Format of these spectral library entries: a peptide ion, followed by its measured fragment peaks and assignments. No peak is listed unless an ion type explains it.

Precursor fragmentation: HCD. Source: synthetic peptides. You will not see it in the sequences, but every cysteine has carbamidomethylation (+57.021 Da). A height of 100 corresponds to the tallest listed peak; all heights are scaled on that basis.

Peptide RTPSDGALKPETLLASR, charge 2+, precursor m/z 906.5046
<pre>
112.086 / 2 imm. R-NH3
157.108 / 4 y1-H2O
175.119 / 12 y1
199.179 / 3 internal LL-CO
227.174 / 4 internal LL
241.129 / 3 b2-NH3
258.155 / 5 b2
262.150 / 2 y2
298.211 / 1 internal LLA
328.149 / 3 internal PET
442.241 / 2 b4
540.241 / 7 b5-NH3
557.268 / 76 b5
660.407 / 9 y6
683.868 / 2 b13++
685.331 / 2 b7
731.406 / 1 b14-H2O++
740.406 / 2 b14++
770.421 / 2 a8
777.926 / 5 y15++
798.412 / 4 b8
828.464 / 5 y16++
869.475 / 2 y8-NH3
886.501 / 11 y8
897.498 / 57 prec-H2O++
897.993 / 100 prec-NH3++
909.475 / 2 b9-NH3
926.505 / 8 b9
997.558 / 1 y9-NH3
1014.596 / 3 y9
1127.670 / 3 y10
1152.601 / 5 b11
1238.725 / 2 y12-NH3
1255.737 / 62 y12
1353.724 / 2 y13-NH3
1370.744 / 1 y13
1554.857 / 8 y15
1637.872 / 2 b16
1638.883 / 2 y16-NH3
1655.901 / 4 y16
</pre>
Reliability: firm, 99%